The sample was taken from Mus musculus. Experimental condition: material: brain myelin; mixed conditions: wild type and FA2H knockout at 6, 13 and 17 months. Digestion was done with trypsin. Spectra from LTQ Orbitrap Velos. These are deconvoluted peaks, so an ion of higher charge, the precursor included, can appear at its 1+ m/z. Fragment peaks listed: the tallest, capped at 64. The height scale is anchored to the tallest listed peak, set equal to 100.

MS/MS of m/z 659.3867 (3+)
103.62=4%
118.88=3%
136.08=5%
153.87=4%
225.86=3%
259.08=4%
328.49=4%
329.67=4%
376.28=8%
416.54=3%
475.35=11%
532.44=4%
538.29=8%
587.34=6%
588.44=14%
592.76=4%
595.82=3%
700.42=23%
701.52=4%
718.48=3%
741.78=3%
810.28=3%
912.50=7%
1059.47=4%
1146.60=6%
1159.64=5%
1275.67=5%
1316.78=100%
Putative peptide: (tmt)-QTQIPDYAELIVK(tmt) (0.99)
PTMs: a TMT 6/10/11-plex tag on the N-terminus and a TMT 6/10/11-plex tag on K13 | Formula: C85[13C]8H152N18[15N]2O26 | Intensity explained: 34% | Cleavages seen: 8 of 12 | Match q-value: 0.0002 | Neutral mass: 1975.138 Da | Order taken from the database: Q1-Q3, P5-D6, Y7-A8
Ions assigned: 136.08 is imm(Y); 376.28 is y1+; 475.35 is y2+; 587.34 is b3+; 588.44 is y3+; 700.42 is b4+; 701.52 is y4+; 912.50 is b6+; 1146.60 is b8+; 1275.67 is b9+